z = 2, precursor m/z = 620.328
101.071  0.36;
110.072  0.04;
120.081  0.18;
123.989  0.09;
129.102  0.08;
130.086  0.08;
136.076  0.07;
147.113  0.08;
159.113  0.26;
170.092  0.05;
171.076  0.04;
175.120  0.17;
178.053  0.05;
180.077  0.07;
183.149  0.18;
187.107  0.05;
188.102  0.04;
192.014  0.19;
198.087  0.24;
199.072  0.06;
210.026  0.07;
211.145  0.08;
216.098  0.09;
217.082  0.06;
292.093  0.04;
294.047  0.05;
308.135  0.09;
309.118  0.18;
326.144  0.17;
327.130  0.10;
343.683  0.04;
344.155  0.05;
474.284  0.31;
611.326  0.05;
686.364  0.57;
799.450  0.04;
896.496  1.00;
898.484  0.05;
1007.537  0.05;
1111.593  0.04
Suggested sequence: QSQPLPDWLR
Estimated probability: 99%
Alternatives: nothing close
Modified residues: none
Calculated mass: 1238.6408 Da
Bonds covered: 7 of 9
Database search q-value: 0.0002
Interpreted peaks:
y1	175.120
y3	474.284
y5	686.364
y5++	343.683
y6	799.450
y7	896.496
y9	1111.593
b2	216.098
b3	344.155
y8-NH3	1007.537
b2-H2O	198.087
b2-NH3	199.072
b3-H2O	326.144
b3-NH3	327.130
a1	101.071
a2	188.102
parent-H2O++	611.326
PL-CO internal	183.149
PL internal	211.145

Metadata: The proteins were cleaved with trypsin. Instrument = Orbitrap Fusion. Note that fragments of known charge are reported as if singly charged.